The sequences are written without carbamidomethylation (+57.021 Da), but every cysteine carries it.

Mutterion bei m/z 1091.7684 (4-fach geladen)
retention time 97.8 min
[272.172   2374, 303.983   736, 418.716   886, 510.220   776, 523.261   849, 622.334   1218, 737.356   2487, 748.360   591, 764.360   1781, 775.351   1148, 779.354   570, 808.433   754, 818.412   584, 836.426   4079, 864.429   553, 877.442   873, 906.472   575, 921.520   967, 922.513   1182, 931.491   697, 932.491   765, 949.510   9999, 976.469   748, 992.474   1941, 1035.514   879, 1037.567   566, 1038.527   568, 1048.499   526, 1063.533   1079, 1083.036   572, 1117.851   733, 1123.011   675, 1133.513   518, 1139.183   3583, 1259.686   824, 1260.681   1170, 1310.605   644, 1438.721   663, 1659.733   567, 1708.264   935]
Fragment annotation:
mz,ion
418.716,b(8)++
510.220,internal PPEAD
523.261,b(5)
622.334,b(6)
737.356,b(7)
764.360,y(7)
808.433,a(8)
818.412,b(8)-H2O
836.426,b(8)
864.429,b(17)-H2O++
877.442,y(8)
921.520,a(9)
931.491,b(9)-H2O
932.491,b(9)-NH3
949.510,b(9)
992.474,y(9)
1139.183,y(31)+++
1659.733,y(30)++
1708.264,y(31)++
Ranked matches:
#1 HSNALVDVLPPEADSSIMMLTSDQKPDVM(+15.99)YADIGGM(+15.99)DIQK	0.25
#2 HSNALVDVLPPEADSSIMM(+15.99)LTSDQKPDVMYADIGGM(+15.99)DIQK	0.15
#3 HSNALVDVLPPEADSSIM(+15.99)MLTSDQKPDVMYADIGGM(+15.99)DIQK	0.15
#4 other	0.45
Positional isomers that this scan does not fully resolve.

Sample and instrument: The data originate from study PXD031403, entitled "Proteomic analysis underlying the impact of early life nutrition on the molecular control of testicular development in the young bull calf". Species of origin: Bos taurus. Sample details: material: testes parenchyma. Peptides were produced with trypsin as the protease. Acquired on Q Exactive with HCD.